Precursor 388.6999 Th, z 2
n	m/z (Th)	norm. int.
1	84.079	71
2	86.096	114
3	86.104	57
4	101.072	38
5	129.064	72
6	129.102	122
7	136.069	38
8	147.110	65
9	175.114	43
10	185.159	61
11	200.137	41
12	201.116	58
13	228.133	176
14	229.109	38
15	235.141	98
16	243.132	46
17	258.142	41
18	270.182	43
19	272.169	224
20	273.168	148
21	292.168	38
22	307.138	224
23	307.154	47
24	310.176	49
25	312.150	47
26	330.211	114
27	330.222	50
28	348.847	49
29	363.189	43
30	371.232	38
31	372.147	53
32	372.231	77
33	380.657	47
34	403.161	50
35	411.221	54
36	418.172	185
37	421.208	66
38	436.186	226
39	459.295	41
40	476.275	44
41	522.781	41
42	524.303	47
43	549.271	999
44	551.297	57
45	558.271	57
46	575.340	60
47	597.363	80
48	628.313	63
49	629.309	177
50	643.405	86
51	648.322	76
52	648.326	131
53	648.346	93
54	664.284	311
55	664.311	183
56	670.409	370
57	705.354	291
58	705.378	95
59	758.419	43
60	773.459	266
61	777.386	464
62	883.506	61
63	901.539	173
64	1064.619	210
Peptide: AGVLEC[+57.0215]K
Estimated confidence: very strong, 99%
Mods: carbamidomethylation on C6 | Calculated monoisotopic mass: 775.3898 Da | Precursor mass error: -5.9 ppm | Order not shown by the fragments: none
Peak annotations: y1 (147.110); y2 (307.138); y3 (436.186); y4 (549.271); y5 (648.346); y6 (705.354); b2 (129.064); b3 (228.133); y1-18 (129.102); y3-18 (418.172); a2 (101.072); a3 (200.137); internal-LEC[+57.0215] (403.161); immonium K-17 (84.079); immonium L/I (86.096)

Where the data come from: Conditions of this sample: organism: Helicobacter pylori. The protease used was trypsin.